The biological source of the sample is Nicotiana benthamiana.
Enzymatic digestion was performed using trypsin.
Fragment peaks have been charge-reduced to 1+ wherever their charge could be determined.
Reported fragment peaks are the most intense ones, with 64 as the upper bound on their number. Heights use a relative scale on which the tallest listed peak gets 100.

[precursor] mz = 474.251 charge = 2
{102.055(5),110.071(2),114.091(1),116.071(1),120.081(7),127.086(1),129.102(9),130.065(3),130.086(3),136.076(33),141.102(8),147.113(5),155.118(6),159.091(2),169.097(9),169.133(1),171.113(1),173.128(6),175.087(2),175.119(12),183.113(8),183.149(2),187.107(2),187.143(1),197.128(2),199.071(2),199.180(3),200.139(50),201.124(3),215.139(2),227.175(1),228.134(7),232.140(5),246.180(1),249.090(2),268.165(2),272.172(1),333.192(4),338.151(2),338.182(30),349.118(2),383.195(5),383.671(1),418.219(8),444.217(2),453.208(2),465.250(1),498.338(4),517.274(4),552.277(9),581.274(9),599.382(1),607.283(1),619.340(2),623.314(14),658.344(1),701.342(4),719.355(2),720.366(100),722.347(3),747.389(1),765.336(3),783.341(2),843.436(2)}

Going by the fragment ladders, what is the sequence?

The neutral mass is 946.487 Da for the 2+ precursor at m/z 474.251.

Reading from the C-terminal end, the y series starts at water plus a proton (19.018):
y1 175.119: +156.101 = R
y2 338.182: +163.063 = Y
y3 453.208: +115.026 = D
y4 552.277: +99.069 = V
y5 623.314: +71.037 = A
y6 720.366: +97.052 = P
Beyond the last y ion, up to the whole peptide (MH+): 227.13 = a gap that may be A + R, or L/I + N, or Q + V (this step gives no order)

Result: {227.13}PAVDYR, incomplete where a mass is shown.

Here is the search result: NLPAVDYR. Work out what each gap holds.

Gap 227.13 -> NL (227.127)
The peptide's calculated mass is 946.487 Da.

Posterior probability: 0.99
Ions assigned: imm(Y) (136.076) | int. PA-CO (141.102) | int. PA (169.097) | int. AV (171.113) | y1 (175.119) | a2 (200.139) | b2 (228.134) | int. PAV (268.165) | y2 (338.182) | int. PAVD (383.195) | y3 (453.208) | prec-H2O(2+) (465.250) | y4 (552.277) | y5 (623.314) | y6 (720.366)